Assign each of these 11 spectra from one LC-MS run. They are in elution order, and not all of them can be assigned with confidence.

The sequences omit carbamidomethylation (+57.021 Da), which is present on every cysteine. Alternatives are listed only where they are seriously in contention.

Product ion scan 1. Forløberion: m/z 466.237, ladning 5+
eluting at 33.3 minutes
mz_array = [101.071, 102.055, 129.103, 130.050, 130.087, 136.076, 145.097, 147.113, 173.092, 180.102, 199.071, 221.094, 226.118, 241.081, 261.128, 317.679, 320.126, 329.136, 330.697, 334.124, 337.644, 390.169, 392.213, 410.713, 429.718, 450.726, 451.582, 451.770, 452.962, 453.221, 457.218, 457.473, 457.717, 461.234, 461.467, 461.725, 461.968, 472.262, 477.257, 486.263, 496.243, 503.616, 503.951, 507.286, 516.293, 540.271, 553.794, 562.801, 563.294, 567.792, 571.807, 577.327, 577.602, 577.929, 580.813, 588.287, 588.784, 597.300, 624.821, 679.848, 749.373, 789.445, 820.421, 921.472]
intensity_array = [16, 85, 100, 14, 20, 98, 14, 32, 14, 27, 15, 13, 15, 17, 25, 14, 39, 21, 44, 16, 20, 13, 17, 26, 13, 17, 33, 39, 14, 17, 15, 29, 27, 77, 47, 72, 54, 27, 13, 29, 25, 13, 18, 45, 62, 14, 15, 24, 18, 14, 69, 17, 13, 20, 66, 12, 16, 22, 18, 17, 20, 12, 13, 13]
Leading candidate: DKSASKSPGIYNSATADNKTGSK [90%]
Mods: none; Bond coverage: 10 of 22; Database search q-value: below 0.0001; Residues whose order the peaks leave open: D1-G9, S13-A14, N18-K19, T20-S22
Ions assigned: 129.103 (y1-H2O) | 130.087 (y1-NH3) | 136.076 (imm(Y)) | 147.113 (y1) | 226.118 (b2-H2O) | 317.679 (y6++) | 392.213 (y4) | 410.713 (y8++) | 429.718 (b9++) | 461.234 (y9++) | 477.257 (b10-H2O++) | 486.263 (b10++) | 540.271 (y11++) | 567.792 (b11++) | 588.287 (y12-H2O++) | 588.784 (y12-NH3++) | 597.300 (y12++) | 624.821 (b12++) | 749.373 (y7) | 820.421 (y8) | 921.472 (y9)

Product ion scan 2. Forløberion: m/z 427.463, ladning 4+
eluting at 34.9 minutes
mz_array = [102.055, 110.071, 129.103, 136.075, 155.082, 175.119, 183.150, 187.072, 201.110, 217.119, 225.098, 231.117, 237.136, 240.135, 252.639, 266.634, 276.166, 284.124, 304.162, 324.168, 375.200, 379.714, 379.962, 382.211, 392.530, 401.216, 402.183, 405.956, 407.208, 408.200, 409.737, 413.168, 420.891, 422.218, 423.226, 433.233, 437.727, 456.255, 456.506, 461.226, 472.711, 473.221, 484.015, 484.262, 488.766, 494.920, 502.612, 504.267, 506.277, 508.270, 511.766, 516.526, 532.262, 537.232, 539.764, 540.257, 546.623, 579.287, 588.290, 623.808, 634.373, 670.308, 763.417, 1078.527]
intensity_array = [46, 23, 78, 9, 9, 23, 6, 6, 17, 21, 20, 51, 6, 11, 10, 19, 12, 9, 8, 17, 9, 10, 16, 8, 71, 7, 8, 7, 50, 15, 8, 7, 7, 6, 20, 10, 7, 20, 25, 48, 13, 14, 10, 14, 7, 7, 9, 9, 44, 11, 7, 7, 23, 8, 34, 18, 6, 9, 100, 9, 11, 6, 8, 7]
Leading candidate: SHVHAPGEEEKVMTR [99%]
Mods: none; Bond coverage: 12 of 14; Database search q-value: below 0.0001; Residues whose order the peaks leave open: S1-H2, G7-E8
Ions assigned: 102.055 (imm(E)) | 110.071 (imm(H)) | 155.082 (internal PG) | 175.119 (y1) | 187.072 (internal GE) | 225.098 (b2) | 231.117 (b4++) | 237.136 (internal HV) | 266.634 (b5++) | 276.166 (y2) | 284.124 (internal PGE) | 324.168 (b3) | 382.211 (y6++) | 392.530 (y10+++) | 407.208 (y3) | 408.200 (b8++) | 413.168 (internal PGEE) | 433.233 (a4) | 437.727 (y7-H2O++) | 461.226 (b4) | 472.711 (b9++) | 494.920 (y13+++) | 504.267 (a5) | 506.277 (y4) | 532.262 (b5) | 537.232 (b10++) | 539.764 (y9++) | 579.287 (y10-H2O++) | 588.290 (y10++) | 623.808 (y11++) | 634.373 (y5) | 670.308 (internal PGEEEK) | 763.417 (y6) | 1078.527 (y9)

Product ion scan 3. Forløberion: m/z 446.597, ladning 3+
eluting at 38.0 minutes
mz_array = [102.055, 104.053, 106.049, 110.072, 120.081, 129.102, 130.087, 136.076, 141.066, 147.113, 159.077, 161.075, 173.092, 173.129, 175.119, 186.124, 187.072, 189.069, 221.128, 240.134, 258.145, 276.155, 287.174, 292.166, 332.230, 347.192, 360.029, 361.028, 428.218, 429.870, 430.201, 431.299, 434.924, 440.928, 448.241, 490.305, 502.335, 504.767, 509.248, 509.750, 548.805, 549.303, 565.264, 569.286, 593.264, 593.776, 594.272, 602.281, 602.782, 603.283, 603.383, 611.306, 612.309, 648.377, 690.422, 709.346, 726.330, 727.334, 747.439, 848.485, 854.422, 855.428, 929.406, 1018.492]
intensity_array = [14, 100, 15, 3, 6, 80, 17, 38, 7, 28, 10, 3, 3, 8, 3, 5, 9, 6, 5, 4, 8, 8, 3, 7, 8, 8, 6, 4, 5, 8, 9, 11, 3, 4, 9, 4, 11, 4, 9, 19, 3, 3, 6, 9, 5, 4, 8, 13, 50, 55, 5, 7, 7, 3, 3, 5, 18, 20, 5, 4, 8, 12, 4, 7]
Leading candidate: KITFTGSTAVGKK [90%]
Mods: none; Bond coverage: 9 of 12; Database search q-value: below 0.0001; Residues whose order the peaks leave open: K1-I2, T3-F4, G11-K12
Ions assigned: 120.081 (imm(F)) | 129.102 (y1-H2O) | 130.087 (y1-NH3) | 147.113 (y1) | 287.174 (b5-H2O++) | 332.230 (y3) | 431.299 (y4) | 440.928 (precursor-NH3+++) | 490.305 (b4) | 502.335 (y5) | 548.805 (y11++) | 549.303 (y11++ isotope) | 603.383 (y6) | 648.377 (b6) | 690.422 (y7) | 747.439 (y8) | 848.485 (y9)
Likely interfering peptide: MGEYKDYTAEK, 3+, precursor 445.54. Ions: 189.069 (b2) | 276.155 (y2) | 347.192 (y3) | 448.241 (y4) | 611.306 (y5) | 726.330 (y6) | 854.422 (y7)

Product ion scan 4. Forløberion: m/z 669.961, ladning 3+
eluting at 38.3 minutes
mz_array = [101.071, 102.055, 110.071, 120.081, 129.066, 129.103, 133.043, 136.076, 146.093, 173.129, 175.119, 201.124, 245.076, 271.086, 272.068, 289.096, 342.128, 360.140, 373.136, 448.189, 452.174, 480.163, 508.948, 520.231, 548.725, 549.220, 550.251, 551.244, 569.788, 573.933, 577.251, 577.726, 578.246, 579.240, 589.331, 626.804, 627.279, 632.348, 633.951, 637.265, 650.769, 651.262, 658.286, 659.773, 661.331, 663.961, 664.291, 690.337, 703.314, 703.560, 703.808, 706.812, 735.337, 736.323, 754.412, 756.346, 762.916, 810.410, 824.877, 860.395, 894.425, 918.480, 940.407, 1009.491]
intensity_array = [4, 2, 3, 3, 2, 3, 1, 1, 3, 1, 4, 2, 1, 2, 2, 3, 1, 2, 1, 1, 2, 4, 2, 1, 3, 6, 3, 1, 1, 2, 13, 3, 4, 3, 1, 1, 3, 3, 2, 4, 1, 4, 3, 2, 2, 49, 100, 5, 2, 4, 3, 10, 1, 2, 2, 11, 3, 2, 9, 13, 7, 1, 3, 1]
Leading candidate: QCAHVCRSDGFIGGQCR [99%]
Mods: only the fixed ones; Bond coverage: 10 of 16; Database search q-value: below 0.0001; Residues whose order the peaks leave open: C6-D9, G10-F11, G14-C16
Ions assigned: 101.071 (a1) | 110.071 (imm(H)) | 120.081 (imm(F)) | 133.043 (imm(C(cam))) | 175.119 (y1) | 271.086 (b2-H2O) | 272.068 (b2-NH3) | 289.096 (b2) | 448.189 (b7-NH3++) | 480.163 (b4-NH3) | 520.231 (y4) | 548.725 (b9-H2O++) | 549.220 (b9-NH3++) | 550.251 (y14+++) | 573.933 (y15+++) | 577.251 (y5) | 577.726 (b10-NH3++) | 578.246 (b5-H2O) | 579.240 (b5-NH3) | 627.279 (y16+++) | 650.769 (b11-H2O++) | 651.262 (b11-NH3++) | 659.773 (b11++) | 663.961 (precursor-H2O+++) | 664.291 (precursor-NH3+++) | 690.337 (y6) | 706.812 (y12++) | 756.346 (y13++) | 824.877 (y14++) | 860.395 (y15++) | 894.425 (y8) | 940.407 (y16++)

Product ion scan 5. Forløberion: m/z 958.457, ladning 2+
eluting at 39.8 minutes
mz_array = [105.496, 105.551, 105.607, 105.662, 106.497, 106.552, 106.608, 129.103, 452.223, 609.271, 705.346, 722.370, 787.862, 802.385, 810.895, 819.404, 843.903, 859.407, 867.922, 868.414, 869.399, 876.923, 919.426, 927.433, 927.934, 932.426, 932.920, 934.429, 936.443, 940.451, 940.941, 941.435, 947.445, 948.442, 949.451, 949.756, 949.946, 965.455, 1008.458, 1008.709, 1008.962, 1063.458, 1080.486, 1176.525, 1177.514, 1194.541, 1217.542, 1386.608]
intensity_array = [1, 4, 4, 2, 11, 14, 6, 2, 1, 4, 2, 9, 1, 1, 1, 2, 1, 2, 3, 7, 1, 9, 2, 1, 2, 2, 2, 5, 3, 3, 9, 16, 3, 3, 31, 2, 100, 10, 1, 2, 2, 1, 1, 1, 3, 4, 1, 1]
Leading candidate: QTLGLGEHDQDNRRNY [99%]
Mods: none; Bond coverage: 8 of 15; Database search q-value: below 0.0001; Residues whose order the peaks leave open: Q1-T2, L3-E7, Q10-D11, N12-R13
Ions assigned: 452.223 (y3) | 609.271 (y9++) | 705.346 (y5-NH3) | 722.370 (y5) | 802.385 (b14-NH3++) | 810.895 (b14++) | 819.404 (b8-NH3) | 843.903 (y14++) | 859.407 (b15-NH3++) | 867.922 (b15++) | 934.429 (b9-NH3) | 947.445 (y7-H2O) | 948.442 (y7-H2O isotope) | 949.451 (precursor-H2O++) | 949.946 (precursor-NH3++) | 965.455 (y7) | 1063.458 (y8-NH3) | 1080.486 (y8) | 1176.525 (b11-H2O) | 1177.514 (b11-NH3) | 1194.541 (b11) | 1217.542 (y9)

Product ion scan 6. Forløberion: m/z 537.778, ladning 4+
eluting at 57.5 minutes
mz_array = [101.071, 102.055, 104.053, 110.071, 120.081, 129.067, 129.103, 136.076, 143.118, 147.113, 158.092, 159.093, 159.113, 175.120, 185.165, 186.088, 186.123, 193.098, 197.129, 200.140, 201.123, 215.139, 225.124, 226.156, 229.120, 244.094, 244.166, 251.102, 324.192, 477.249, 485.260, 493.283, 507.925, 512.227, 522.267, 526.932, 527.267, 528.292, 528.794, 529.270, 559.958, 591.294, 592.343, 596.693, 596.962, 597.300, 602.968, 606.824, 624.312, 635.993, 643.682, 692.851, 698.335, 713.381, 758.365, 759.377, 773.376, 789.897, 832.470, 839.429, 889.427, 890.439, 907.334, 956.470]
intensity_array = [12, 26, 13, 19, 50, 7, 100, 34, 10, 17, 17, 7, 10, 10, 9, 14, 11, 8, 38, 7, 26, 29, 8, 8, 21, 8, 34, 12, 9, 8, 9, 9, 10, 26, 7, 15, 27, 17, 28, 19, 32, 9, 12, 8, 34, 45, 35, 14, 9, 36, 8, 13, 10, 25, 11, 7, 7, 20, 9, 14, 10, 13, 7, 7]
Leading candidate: ELVEVGHGDKKNEPWWPK [99%]
Mods: none; Bond coverage: 11 of 17; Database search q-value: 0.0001; Residues whose order the peaks leave open: E1-L2, G8-D9, N12-E13, P14-W16
Ions assigned: 102.055 (a1) | 110.071 (imm(H)) | 129.103 (y1-H2O) | 147.113 (y1) | 159.093 (imm(W)) | 215.139 (a2) | 225.124 (b2-H2O) | 226.156 (y2-H2O) | 244.166 (y2) | 324.192 (b3-H2O) | 477.249 (y16++++) | 507.925 (y12+++) | 526.932 (y13+++) | 527.267 (y13+++ isotope) | 559.958 (y14+++) | 602.968 (y15+++) | 606.824 (y9++) | 635.993 (y16+++) | 692.851 (y11++) | 713.381 (y5) | 789.897 (y13++) | 839.429 (y14++) | 956.470 (y7)

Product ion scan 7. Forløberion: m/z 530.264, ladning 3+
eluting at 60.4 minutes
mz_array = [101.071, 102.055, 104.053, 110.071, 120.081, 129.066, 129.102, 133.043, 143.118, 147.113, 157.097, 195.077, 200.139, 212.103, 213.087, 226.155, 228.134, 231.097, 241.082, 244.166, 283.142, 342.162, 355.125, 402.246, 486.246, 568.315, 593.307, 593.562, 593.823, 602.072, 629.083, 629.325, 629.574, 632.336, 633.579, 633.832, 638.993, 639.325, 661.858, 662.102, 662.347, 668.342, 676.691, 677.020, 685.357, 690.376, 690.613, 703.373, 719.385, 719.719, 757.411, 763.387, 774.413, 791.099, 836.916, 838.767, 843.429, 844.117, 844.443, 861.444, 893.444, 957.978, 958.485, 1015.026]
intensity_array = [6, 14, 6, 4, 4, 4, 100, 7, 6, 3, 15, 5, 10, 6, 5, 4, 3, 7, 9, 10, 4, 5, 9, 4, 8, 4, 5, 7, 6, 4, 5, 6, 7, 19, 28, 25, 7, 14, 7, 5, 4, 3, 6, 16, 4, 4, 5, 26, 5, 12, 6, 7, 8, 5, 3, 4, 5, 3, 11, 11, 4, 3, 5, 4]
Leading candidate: GGPASVMQSAATENLR [90%]
Mods: none; Bond coverage: 7 of 15; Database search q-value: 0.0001; Residues whose order the peaks leave open: G1-P3, S5-Q8, T12-E13, N14-R16
Ions assigned: 101.071 (imm(Q)) | 102.055 (imm(E)) | 104.053 (imm(M)) | 212.103 (b3) | 283.142 (b4) | 402.246 (y3) | 486.246 (y9-H2O++) | 632.336 (y5) | 685.357 (y6-H2O) | 703.373 (y6) | 774.413 (y7) | 843.429 (y8-H2O) | 861.444 (y8)

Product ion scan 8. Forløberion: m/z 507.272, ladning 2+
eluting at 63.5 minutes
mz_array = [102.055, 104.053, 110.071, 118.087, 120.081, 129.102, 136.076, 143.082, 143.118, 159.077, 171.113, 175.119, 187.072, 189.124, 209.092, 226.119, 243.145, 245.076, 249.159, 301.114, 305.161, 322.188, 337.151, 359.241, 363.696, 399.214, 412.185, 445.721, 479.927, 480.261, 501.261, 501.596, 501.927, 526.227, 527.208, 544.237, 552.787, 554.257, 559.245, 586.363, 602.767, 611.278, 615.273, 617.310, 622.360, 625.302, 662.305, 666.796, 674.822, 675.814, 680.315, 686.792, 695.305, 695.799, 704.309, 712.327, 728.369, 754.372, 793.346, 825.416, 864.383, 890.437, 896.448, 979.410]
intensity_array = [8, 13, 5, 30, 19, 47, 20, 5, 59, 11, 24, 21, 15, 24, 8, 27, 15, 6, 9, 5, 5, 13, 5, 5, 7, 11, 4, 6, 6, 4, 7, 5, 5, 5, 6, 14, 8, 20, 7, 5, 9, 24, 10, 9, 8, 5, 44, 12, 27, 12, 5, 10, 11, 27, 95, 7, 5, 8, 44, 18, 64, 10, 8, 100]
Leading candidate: LSKDYFAAV [90%]
Mods: none; Bond coverage: 3 of 8; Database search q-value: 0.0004; Residues whose order the peaks leave open: L1-F6
Ions assigned: 118.087 (y1) | 120.081 (imm(F)) | 136.076 (imm(Y)) | 171.113 (y2-H2O) | 189.124 (y2) | 754.372 (b6) | 825.416 (b7) | 896.448 (b8)

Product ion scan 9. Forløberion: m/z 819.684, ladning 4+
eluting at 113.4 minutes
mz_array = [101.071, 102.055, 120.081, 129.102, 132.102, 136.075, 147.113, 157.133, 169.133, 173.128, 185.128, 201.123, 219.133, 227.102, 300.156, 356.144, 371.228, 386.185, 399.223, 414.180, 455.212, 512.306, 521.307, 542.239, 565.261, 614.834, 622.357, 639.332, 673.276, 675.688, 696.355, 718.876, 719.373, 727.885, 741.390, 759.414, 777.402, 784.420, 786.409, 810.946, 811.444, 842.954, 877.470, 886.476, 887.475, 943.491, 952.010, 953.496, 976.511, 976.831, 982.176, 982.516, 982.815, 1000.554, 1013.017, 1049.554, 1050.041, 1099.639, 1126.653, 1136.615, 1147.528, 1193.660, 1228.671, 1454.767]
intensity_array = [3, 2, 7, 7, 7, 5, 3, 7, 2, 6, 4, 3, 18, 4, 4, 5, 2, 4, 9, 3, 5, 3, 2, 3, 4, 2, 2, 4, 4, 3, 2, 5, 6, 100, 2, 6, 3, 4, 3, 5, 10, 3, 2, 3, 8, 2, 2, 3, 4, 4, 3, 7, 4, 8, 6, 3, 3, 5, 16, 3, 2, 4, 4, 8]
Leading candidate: CGPVQMPYTLLLPSSKEGLTFRGIPNSISI [90%]
Mods: only the fixed ones; Bond coverage: 8 of 29; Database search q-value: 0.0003; Residues whose order the peaks leave open: C1-V4, P7-L10, P13-S27
Ions assigned: 101.071 (imm(Q)) | 102.055 (imm(E)) | 120.081 (imm(F)) | 132.102 (y1) | 136.075 (imm(Y)) | 201.123 (y2-H2O) | 219.133 (y2) | 386.185 (a4) | 414.180 (b4) | 542.239 (b5) | 673.276 (b6) | 952.010 (y18++) | 982.176 (b27+++) | 982.516 (b27+++ isotope) | 1147.528 (b10)

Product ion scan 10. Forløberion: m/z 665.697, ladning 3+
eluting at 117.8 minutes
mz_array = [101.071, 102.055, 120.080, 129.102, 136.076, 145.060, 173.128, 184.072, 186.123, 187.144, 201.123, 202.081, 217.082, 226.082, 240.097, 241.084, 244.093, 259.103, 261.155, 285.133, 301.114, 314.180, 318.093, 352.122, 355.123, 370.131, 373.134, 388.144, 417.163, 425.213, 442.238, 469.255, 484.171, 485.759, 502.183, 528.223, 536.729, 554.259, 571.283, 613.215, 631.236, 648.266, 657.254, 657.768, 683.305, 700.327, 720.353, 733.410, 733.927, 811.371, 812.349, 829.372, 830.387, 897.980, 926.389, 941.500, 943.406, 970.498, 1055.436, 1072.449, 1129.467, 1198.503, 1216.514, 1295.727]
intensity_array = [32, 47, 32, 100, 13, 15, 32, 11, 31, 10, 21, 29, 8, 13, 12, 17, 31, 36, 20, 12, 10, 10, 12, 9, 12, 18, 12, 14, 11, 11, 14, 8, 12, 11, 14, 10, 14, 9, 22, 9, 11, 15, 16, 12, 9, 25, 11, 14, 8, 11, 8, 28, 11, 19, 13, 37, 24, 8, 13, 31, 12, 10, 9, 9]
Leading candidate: ISDDVVAMLLKYVTSVKN [60%]
Ions assigned: 136.076 (imm(Y)) | 173.128 (a2) | 201.123 (b2) | 261.155 (y2) | 897.980 (y16++) | 941.500 (y17++) | 1295.727 (y11)

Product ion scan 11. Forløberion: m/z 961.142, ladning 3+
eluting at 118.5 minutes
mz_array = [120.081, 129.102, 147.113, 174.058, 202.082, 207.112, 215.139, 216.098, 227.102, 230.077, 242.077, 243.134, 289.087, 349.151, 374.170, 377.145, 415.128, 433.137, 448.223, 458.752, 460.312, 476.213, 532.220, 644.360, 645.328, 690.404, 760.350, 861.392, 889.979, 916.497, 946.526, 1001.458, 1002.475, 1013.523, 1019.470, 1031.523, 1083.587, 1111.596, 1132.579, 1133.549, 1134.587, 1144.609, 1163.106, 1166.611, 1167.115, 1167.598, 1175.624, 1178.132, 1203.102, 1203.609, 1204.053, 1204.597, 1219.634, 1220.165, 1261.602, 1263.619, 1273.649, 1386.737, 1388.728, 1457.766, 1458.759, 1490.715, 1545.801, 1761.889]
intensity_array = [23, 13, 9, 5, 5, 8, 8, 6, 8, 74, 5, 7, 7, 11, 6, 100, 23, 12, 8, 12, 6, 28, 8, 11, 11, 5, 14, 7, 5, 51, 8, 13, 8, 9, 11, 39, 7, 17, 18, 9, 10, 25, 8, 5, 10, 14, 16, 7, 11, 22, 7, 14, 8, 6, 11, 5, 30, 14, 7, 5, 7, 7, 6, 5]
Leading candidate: [Acetyl]-MDSGVQGCILATLILHDEEIPVTAEK [90%]
Mods: acetylation on the N-terminus; Bond coverage: 9 of 25; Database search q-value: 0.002; Residues whose order the peaks leave open: S3-G4, G7-I9, A11-I20, P21-E25
Ions assigned: 129.102 (y1-H2O) | 147.113 (y1) | 174.058 (b1) | 289.087 (b2) | 415.128 (b4-H2O) | 433.137 (b4) | 644.360 (y6) | 889.979 (y16++) | 946.526 (y17++) | 1111.596 (y20++) | 1166.611 (y21-H2O++) | 1167.115 (y21-NH3++) | 1175.624 (y21++)

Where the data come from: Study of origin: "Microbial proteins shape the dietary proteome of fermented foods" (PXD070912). Protein digestion was performed with trypsin. Which instrument and fragmentation? Orbitrap Exploris 480 and HCD.